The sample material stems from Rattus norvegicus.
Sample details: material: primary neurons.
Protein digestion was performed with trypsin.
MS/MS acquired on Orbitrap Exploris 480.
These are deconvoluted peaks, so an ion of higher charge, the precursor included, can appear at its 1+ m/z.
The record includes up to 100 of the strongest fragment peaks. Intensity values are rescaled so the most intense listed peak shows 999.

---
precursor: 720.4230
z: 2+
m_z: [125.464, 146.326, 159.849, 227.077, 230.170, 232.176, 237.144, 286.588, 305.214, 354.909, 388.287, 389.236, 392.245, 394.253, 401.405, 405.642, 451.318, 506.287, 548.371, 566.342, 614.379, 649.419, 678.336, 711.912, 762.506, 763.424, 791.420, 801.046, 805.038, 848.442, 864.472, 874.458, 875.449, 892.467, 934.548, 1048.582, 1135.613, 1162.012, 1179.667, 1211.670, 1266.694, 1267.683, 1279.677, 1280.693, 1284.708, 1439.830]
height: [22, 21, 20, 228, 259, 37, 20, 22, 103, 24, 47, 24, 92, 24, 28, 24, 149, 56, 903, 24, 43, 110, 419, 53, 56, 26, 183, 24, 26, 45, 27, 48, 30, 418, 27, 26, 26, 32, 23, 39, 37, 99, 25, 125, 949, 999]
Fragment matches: 1439.83 = prec; 548.37 = y2; 678.34 = b4; 892.47 = b6; 791.42 = b5; 451.32 = y1; 649.42 = y3; 305.21 = cleaved tag; 392.25 = b1; 762.51 = y4; 506.29 = b2; 711.91 = prec-17^2+; 874.46 = b6-18; 934.55 = y6; 864.47 = a6; 763.42 = a5
Possible identities:
* (+304.21)-SNGDLTPK(+304.21): 0.99
Precursor mass error: +2.6 ppm
Matched intensity: 61%
From protein: MARCKS-related protein (Marcksl1, Q9EPH2)
Location: 36-43
Taxon: Rattus norvegicus
Measured neutral mass: 1438.831 Da
Residues the ladder does not order: G3-D4